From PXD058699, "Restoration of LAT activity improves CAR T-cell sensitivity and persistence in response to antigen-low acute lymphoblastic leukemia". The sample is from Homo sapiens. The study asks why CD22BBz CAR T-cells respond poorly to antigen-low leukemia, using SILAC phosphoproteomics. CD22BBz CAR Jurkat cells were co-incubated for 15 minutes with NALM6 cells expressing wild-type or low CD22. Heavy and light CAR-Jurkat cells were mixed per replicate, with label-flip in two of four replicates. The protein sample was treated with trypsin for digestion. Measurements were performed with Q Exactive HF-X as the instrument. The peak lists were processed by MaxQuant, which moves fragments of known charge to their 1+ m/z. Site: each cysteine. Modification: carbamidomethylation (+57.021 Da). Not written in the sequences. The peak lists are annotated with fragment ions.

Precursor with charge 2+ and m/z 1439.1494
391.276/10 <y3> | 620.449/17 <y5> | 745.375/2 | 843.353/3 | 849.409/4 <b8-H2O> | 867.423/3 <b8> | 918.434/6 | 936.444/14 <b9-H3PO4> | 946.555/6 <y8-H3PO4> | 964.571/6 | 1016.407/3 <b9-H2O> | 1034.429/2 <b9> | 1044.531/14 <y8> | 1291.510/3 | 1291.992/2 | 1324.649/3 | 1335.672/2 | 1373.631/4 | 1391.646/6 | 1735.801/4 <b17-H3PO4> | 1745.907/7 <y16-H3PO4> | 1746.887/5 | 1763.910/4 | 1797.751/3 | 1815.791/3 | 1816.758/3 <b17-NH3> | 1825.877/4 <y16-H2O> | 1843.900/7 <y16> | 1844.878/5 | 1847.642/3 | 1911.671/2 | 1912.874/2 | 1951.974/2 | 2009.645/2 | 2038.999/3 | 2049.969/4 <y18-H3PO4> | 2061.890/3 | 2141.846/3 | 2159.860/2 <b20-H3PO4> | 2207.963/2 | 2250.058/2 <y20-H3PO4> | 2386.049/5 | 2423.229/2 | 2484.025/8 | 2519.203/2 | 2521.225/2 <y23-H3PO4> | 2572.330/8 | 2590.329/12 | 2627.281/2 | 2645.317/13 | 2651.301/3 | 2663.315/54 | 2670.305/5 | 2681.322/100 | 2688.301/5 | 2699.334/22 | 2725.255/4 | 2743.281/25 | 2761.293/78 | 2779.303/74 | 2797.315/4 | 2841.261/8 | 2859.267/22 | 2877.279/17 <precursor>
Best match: EEASLLSHS[Phospho]PGTSNQSQPCS[Phospho]PK[Label:2H(4)]PIR[Label:13C(6)] [fairly high, 90%]
Modified residues: phosphorylation on S9, phosphorylation on S20, a SILAC label on K22 and a heavy SILAC label on R25
Formula: C106[13C]6H181[2H]4N35O47P2S
Mass error: +1.1 ppm
From protein: mRNA (2'-O-methyladenosine-N(6)-)-methyltransferase (PCIF1, Q9H4Z3)
Residues: 11-35
Precursor neutral mass: 2876.284 Da
Residues whose order the peaks leave open: E1-H8, P10-Q17, P18-S20, P21-K22, P23-R25